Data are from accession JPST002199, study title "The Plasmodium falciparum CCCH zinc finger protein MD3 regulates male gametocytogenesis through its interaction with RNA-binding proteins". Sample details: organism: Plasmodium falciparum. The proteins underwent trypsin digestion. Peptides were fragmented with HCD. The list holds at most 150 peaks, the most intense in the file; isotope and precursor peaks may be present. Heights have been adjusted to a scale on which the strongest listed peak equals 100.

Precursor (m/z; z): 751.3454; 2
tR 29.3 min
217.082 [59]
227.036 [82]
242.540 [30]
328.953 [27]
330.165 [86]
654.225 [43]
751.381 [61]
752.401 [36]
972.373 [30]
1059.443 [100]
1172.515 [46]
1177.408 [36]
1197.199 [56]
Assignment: TDIISC[Carbamidomethyl]TFTDSNK 90%
Modifications: carbamidomethylation on C6
Elemental formula: C62H100N16O25S
Matched intensity: 42%
Neutral mass: 1500.676 Da
Order not fixed by the main ion series: T1-D2, S5-K13
Assignments:
1059.443,y9+
330.165,b3+
217.082,b2+
1172.515,y10+